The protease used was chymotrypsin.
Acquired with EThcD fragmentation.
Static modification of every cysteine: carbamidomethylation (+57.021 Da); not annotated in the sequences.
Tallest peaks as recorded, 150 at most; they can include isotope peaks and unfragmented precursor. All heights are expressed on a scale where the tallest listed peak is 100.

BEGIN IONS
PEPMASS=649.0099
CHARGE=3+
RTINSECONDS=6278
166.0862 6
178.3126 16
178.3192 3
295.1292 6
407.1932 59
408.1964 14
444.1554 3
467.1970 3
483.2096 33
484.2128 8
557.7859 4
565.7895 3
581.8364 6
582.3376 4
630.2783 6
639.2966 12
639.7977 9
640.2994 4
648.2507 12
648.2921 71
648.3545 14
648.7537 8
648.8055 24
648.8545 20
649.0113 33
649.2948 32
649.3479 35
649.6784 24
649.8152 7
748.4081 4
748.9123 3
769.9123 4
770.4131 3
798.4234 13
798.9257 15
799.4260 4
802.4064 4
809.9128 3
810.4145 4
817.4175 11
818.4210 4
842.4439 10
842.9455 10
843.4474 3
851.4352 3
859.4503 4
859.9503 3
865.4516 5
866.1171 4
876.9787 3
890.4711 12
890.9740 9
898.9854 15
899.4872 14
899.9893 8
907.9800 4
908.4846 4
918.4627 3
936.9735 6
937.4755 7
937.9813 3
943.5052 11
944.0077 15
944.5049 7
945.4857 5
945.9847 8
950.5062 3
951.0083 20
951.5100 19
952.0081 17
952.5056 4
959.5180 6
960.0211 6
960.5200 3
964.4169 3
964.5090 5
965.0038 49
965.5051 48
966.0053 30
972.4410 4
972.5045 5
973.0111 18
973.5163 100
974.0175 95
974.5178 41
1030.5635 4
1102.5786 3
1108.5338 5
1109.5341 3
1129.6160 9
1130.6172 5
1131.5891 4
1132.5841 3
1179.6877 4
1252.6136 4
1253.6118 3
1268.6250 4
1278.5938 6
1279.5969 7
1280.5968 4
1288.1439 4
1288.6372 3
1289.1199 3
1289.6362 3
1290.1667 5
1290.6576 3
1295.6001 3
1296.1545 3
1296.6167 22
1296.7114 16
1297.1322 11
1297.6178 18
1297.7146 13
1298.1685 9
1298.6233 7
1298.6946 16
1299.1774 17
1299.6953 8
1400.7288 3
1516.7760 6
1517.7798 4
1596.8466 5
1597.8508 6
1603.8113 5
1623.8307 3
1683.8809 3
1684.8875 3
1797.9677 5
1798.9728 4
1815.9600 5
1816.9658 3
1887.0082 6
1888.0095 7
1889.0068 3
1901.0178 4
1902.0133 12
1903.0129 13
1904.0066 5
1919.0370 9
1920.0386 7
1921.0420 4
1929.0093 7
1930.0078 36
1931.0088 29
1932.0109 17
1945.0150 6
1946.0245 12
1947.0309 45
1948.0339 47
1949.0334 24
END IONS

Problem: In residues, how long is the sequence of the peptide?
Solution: Length: 17 residues.

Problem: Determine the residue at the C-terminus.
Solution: Residue: phenylalanine (F).

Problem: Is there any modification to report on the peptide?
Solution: Negative.

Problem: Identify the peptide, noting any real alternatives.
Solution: NLVSDDRRQLLPDGSLF, high

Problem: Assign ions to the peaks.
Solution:
166.09  y1
649.01  precursor+++
649.35  precursor+++ isotope
649.68  precursor+++ 2nd isotope
798.93  c14++
799.43  c14++ isotope
809.91  y14++
810.41  y14++ isotope
817.42  c7
818.42  c7 isotope
842.44  c15++
842.95  c15++ isotope
843.45  c15++ 2nd isotope
851.44  z15++
859.45  y15++
859.95  y15++ isotope
890.47  b16++
890.97  b16++ isotope
898.99  c16++
899.49  c16++ isotope
899.99  c16++ 2nd isotope
907.98  z16++
908.48  z16++ isotope
972.50  c8-H
973.01  precursor++
974.52  z9+H
1129.62  z10
1130.62  z10+H
1516.78  z13+H
1517.78  z13+H isotope
1596.85  c14
1597.85  c14 isotope
1603.81  z14+H
1683.88  c15
1684.89  c15 isotope
1815.96  z16+H
1816.97  z16+H isotope
1945.02  precursor
1946.02  precursor isotope

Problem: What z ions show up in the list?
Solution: z10, z15 and z16.